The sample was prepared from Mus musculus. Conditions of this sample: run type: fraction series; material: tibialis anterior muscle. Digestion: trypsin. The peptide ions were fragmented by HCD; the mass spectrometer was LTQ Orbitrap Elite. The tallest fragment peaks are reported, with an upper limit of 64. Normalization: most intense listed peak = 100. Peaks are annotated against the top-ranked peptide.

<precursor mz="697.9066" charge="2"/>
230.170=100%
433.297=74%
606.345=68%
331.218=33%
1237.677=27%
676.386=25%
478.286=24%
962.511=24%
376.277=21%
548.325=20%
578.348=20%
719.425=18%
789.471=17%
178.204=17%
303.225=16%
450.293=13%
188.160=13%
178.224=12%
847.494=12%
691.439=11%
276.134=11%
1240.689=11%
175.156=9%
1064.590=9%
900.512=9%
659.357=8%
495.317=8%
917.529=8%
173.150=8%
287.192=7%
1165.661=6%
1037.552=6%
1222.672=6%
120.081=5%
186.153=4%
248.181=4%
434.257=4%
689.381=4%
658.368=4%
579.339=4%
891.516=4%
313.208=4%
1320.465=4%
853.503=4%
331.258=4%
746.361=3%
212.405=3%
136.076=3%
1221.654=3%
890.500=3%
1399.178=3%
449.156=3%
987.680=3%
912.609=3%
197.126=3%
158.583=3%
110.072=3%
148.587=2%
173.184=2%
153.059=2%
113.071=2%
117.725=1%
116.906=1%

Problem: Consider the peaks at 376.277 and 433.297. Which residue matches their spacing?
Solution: Gap: 57.020 | Match: glycine (G) | Residue mass: 57.021

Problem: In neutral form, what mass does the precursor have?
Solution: Evaluating 2 × (m/z − 1.00728) gives 1393.799 Da.

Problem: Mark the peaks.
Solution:
immonium F 120.081
intact tag 230.170
int(FQ) 276.134
a1 303.225
b1 331.218
y1 376.277
y2 433.297
a2 450.293
b2 478.286
y3 548.325
a3 578.348
b3 606.345
y4-18 658.368
y4-17 659.357
y4 676.386
parent-17^2 689.381
a4 691.439
b4 719.425
y5 789.471
b5 847.494
y6-17 900.512
y6 917.529
b6 962.511
y7 1064.590

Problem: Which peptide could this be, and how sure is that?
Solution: [TMT6plex]-TFQIQDGK[TMT6plex]
Estimated confidence: firm, 99%